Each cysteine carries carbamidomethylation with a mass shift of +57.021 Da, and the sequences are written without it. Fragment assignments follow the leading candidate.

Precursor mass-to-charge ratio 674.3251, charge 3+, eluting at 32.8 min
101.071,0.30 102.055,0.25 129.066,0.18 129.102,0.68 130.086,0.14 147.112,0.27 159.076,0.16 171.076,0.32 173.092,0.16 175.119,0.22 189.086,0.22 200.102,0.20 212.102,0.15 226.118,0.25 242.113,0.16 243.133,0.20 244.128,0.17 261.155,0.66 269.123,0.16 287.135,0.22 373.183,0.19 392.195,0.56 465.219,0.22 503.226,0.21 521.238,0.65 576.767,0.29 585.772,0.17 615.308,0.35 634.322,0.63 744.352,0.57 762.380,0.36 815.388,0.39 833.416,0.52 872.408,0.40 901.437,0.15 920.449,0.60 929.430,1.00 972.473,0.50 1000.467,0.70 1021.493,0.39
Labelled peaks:
ion	m/z
y1	147.112
y2	261.155
y3	392.195
y4	521.238
y5	634.322
y6	762.380
y7	833.416
y8	920.449
y9	1021.493
b3	373.183
b5	615.308
b6	744.352
b7	815.388
b8	872.408
b9	929.430
b9^2	465.219
b10	1000.467
y1-18	129.102
y1-17	130.086
y2-17	244.128
y4-18	503.226
b12-18^2	585.772
a2	189.086
a9	901.437
a10	972.473
internal AG	129.066
internal SA	159.076
internal AT	173.092
internal AQ	200.102
internal LE	243.133
internal SAQ-18	269.123
internal SAQ	287.135
Q immonium	101.071
E immonium	102.055
Possible identities: {"SERLEEAGGATSAQIEMNK": "99%"}
Calculated monoisotopic mass: 2019.9531 Da
Explained intensity: 90%
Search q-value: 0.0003
Order not shown by the fragments: S1-R3, L4-E5

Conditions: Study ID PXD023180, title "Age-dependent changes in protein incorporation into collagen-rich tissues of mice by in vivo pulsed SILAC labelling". Sample origin: Mus musculus. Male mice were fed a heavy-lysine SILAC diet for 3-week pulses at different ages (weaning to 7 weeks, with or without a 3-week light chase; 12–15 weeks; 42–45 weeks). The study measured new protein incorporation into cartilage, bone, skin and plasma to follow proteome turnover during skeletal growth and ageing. Sample details: treatment: pulsed SILAC heavy lysine diet. The digesting enzyme was trypsin. Which fragmentation method? HCD.